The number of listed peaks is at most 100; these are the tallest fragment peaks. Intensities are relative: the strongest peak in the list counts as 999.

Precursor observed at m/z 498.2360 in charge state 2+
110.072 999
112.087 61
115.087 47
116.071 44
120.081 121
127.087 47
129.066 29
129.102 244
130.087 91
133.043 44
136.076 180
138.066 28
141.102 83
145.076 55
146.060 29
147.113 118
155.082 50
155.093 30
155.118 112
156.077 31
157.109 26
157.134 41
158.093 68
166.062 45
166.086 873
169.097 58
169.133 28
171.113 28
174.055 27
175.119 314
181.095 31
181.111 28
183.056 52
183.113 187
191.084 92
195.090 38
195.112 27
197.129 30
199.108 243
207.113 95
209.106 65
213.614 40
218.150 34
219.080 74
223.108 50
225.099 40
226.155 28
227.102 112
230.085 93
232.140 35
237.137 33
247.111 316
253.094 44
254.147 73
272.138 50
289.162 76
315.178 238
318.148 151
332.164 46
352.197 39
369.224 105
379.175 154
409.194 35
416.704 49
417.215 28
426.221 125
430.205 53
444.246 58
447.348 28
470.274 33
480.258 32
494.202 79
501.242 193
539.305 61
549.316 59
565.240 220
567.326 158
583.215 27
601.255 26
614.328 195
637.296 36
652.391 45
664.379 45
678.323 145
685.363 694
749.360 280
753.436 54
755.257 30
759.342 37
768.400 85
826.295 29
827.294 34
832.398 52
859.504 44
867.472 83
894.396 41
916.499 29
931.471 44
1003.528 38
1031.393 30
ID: VM[+15.9949]ALADM[+15.9949]GR (99%)
Chemical formula: C39H70N12O14S2; Monoisotopic mass: 994.4576 Da; Share of listed intensity explained: 35%; Bond coverage: 7 of 8; Protein match: Pentatricopeptide repeat-containing protein 2, mitochondrial-like (LOC118265653, A0A2H1VPG8); Organism: Spodoptera frugiperda
Interpreted peaks:
112.09	R-NH3 immonium
157.11	y1-H2O
158.09	y1-NH3
175.12	y1
183.11	b2-CH4SO
232.14	y2
247.11	b2
315.18	y3-CH4SO
318.15	b3
379.18	y3
430.21	y4-CH4SO
494.20	y4
501.24	y5-CH4SO
565.24	y5
614.33	y6-CH4SO
678.32	y6
685.36	y7-CH4SO
749.36	y7
832.40	y8-CH4SO

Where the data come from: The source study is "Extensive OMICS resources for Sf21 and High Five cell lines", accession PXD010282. The study covers Spodoptera frugiperda and Trichoplusia ni. Recorded for this sample: strain: Sf21; material: cells; extract: tryptic peptides, high pH reversed-phase prefractionated; method: MaxQuant Andromeda peak list, HCD FTMS. For digestion, trypsin was used. The peak lists were processed by MaxQuant, which moves fragments of known charge to their 1+ m/z.